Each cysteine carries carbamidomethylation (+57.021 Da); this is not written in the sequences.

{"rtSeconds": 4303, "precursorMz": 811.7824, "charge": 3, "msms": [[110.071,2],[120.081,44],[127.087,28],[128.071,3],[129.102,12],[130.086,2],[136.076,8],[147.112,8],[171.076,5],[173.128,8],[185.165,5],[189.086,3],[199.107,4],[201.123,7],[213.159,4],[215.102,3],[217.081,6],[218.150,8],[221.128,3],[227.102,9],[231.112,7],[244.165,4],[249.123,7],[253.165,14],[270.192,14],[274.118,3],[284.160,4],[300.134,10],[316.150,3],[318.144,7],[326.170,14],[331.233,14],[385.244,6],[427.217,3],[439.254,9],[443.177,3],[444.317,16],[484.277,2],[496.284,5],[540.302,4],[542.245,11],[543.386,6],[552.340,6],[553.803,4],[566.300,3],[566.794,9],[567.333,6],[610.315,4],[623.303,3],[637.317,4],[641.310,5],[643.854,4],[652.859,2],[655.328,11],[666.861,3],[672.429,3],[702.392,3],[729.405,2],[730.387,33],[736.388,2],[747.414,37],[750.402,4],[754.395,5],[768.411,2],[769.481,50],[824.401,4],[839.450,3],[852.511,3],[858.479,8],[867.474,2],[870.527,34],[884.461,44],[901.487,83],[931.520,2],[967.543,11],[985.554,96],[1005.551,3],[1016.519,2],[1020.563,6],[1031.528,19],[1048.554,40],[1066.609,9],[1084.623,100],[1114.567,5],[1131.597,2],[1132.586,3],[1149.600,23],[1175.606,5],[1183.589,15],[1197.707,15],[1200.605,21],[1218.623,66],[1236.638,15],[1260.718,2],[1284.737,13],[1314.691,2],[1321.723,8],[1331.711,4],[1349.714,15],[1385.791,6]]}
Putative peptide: IRPEAYK[Carbamyl]FTSIVDTPEVILAK
Estimated confidence: 90%
Elemental formula: C112H181N27O33
Calculated mass: 2432.3315 Da
Precursor mass error: -2.5 ppm
Explained intensity: 82%
Backbone bonds with an ion: 17 of 20
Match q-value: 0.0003
Source protein: Nebulin (Neb, A0A571BF58)
Taxon: Mus musculus
Fragment ions: y10 (1084.62) | y9 (985.55) | b7 (901.49) | b10-H2O (1218.62) | y7 (769.48) | imm(F) (120.08) | b7-NH3 (884.46) | b8 (1048.55) | y8 (870.53) | b6 (730.39) | b2-NH3 2+ (127.09) | b9 (1149.60) | b8-NH3 (1031.53) | y4 (444.32) | y11 (1197.71) | b10 (1236.64) | b11 (1349.71) | y3 (331.23) | b2-NH3 (253.17) | int(PEV) (326.17) | b2 (270.19) | y12 (1284.74) | y1-H2O (129.10) | y9-H2O (967.54) | b9-NH3 2+ (566.79) | int(PE) (227.10) | int(PEVI) (439.25) | y10-H2O (1066.61) | imm(Y) (136.08) | a11 (1321.72) | y1 (147.11) | y2 (218.15) | y2-NH3 (201.12) | int(FT) (249.12) | int(FT-H2O) (231.11) | y13 (1385.79) | int(PEVIL) (552.34) | y5 (543.39) | int(DT) (217.08) | y7 2+ (385.24) | a8 (1020.56) | b4 (496.28) | int(IV-CO) (185.17) | int(TS-H2O) (171.08) | b11-H2O (1331.71) | int(TP) (199.11) | int(IV) (213.16) | int(TPEV) (427.22) | int(DTPE) (443.18) | b9-NH3 (1132.59) | b9-H2O 2+ (566.30) | int(FT-CO) (221.13) | int(VD) (215.10) | int(VDT) (316.15) | int(TS) (189.09) | y6 (672.43) | a6 (702.39) | y8-H2O (852.51) | b9-H2O (1131.60) | y1-NH3 (130.09) | y9-H2O 2+ (484.28)

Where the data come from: Species sampled: Mus musculus. Experimental condition: genotype: PABPN1 knockdown (shRNA); extract: acetyl-lysine peptide enrichment. enzyme=trypsin. The instrument in this experiment was Q Exactive.